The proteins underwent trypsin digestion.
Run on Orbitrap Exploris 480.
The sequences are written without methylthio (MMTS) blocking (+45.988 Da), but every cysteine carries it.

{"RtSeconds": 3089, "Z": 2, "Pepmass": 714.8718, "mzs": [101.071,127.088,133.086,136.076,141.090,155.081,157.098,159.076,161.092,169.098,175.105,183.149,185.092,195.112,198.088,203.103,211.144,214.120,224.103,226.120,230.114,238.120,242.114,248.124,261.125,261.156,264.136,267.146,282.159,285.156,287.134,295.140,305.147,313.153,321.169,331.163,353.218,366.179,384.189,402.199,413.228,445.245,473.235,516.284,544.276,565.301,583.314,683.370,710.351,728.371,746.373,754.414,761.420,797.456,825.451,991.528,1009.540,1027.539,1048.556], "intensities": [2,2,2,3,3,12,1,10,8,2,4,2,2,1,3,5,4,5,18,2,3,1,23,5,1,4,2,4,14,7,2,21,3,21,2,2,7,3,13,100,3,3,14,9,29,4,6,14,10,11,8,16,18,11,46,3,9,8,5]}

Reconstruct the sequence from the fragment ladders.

The precursor at m/z 714.8718, charge 2+, has a neutral mass of 1427.729 Da.

y series (read from the C-terminus; start 19.018, water plus a proton):
y2 161.092: +142.074 = tentatively A + A
y3 248.124: +87.032 = S
y4 305.147: +57.023 = G
y5 402.199: +97.052 = P
y6 473.235: +71.036 = A
y8 683.370: +210.135 = maybe L/I + P; order not shown
Mass difference, last y ion to MH+: 745.37 = a gap (residues unknown)

b ions in order from the N-terminus, measured from a proton (1.007):
b2 203.103: +202.096 = maybe A + M, or T + T; order not shown
b(n) 583.314: +380.211 = a gap (residues unknown)
b(n) 746.373: +163.059 = Y
b(n) 1027.539: +281.166 = a gap (residues unknown)

Combined: (202.096 Da)(380.211 Da)Y(210.135 Da)APGS(142.074 Da). These steps give only the mass of each gap.

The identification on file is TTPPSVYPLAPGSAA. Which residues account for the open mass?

202.096 Da is TT, whose residues add up to 202.095.
380.211 Da is PPSV, whose residues add up to 380.206.
210.135 Da is PL, whose residues add up to 210.137.
142.074 Da is AA, whose residues add up to 142.074.
Its calculated mass is 1427.730 Da, and the precursor gives 1427.729.

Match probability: 99%
Ion assignments:
161.09,y(2)
248.12,y(3)
305.15,y(4)
402.20,y(5)
473.24,y(6)
683.37,y(8)
203.10,b(2)
583.31,b(6)
746.37,b(7)
1027.54,b(10)
230.11,y(3)-H2O
287.13,y(4)-H2O
384.19,y(5)-H2O
185.09,b(2)-H2O
565.30,b(6)-H2O
728.37,b(7)-H2O
1009.54,b(10)-H2O
175.11,a(2)
224.10,internal-PGS-H2O
226.12,internal-APG
242.11,internal-PGS
313.15,internal-APGS
445.25,internal-YPLA
544.28,internal-PPSVY
136.08,immonium Y